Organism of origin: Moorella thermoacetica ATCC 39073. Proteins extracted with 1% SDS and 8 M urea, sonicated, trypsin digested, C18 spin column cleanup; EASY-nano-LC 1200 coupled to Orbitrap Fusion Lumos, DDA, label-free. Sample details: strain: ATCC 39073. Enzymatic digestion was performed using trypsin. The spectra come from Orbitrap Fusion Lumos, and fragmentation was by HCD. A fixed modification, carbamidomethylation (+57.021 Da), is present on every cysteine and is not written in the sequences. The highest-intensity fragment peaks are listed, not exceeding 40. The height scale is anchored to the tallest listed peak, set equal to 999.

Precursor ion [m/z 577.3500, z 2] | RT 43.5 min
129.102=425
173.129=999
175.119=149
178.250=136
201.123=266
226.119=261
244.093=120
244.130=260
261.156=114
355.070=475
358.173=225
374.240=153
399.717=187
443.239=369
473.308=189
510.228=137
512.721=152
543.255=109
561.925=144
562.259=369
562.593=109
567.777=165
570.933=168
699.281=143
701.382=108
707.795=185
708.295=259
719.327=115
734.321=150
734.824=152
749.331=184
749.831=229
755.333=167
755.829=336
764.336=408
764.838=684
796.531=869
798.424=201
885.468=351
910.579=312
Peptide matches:
- DKNPLIVIGGK: secure, 99%
Explained intensity: 27%
Bond coverage: 5 of 10
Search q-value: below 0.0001
Precursor neutral mass: 1152.685 Da
Residues whose order the peaks leave open: D1-K2, P4-I6, G9-K11
Marked peaks: y(1)-18 = 129.102, b(2)-18 = 226.119, b(2) = 244.130, y(3) = 261.156, b(3) = 358.173, y(4) = 374.240, y(5) = 473.308, y(8) = 796.531, y(9) = 910.579